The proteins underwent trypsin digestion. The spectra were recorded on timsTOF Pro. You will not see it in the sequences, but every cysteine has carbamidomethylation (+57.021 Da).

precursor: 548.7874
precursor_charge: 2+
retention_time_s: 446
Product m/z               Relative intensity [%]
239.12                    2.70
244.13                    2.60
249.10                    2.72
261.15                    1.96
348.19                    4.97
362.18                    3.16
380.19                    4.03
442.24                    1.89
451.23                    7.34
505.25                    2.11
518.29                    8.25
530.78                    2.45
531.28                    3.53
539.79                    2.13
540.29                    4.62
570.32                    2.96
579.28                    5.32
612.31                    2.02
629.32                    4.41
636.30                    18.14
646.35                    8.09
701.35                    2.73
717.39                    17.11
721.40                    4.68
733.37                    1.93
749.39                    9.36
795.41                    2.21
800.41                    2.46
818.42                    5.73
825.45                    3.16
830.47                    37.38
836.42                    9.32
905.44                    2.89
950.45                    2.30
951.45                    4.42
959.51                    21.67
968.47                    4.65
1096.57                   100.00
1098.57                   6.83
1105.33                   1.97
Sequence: HELAQGLSNK (prob. 99%)
Chemical formula: C46H77N15O16; Theoretical neutral mass: 1095.5673 Da; Intensity explained: 83%; Cleavages seen: 9 of 9
Assignments: [(244.13, "y2-NH3"), (249.10, "b2-H2O"), (261.15, "y2"), (348.19, "y3"), (362.18, "b3-H2O"), (380.19, "b3"), (451.23, "b4"), (518.29, "y5"), (539.79, "parent-H2O²⁺"), (579.28, "b5"), (629.32, "y6-NH3"), (636.30, "b6"), (646.35, "y6"), (717.39, "y7"), (721.40, "a7"), (749.39, "b7"), (818.42, "b8-H2O"), (830.47, "y8"), (836.42, "b8"), (950.45, "b9"), (959.51, "y9"), (1096.57, "parent")]